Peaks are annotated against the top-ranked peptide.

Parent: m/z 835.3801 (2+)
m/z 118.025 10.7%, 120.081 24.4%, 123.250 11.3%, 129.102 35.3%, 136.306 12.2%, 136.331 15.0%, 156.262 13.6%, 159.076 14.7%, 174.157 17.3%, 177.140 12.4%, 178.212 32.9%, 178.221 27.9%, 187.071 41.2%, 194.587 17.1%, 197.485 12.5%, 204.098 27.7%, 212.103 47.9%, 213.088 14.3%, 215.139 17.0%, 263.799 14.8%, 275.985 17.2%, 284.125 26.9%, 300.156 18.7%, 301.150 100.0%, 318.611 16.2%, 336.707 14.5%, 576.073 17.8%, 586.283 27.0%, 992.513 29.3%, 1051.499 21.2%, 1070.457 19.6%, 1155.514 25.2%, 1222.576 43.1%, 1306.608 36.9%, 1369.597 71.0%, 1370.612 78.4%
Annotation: y3 = 301.150, y13 = 1370.612, b13 = 1369.597, internal PN = 212.103, b12 = 1222.576, b2 = 187.071, y13-64 = 1306.608, b10 = 992.513, y2 = 204.098, b6 = 586.283, y3-17 = 284.125, y11 = 1155.514, b3 = 300.156, internal LT = 215.139, a2 = 159.076
Best candidate: DALTNAVAHVDDM[Oxidation]PNA (99%)
Molecular formula: C68H108N20O27S
Calculated mass: 1668.7413 Da
Mass error: +2.6 ppm
Bonds covered: 8 of 15
Taxon: Homo sapiens

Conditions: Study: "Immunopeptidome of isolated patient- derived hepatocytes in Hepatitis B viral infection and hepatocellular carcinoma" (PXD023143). The biological material was derived from Homo sapiens. Recorded for this sample: extract: HLA-I bound peptides (immunoprecipitation). No digest: the peptides were measured without adding a protease. For these measurements the instrument was Orbitrap Fusion Lumos and fragmentation was done by HCD.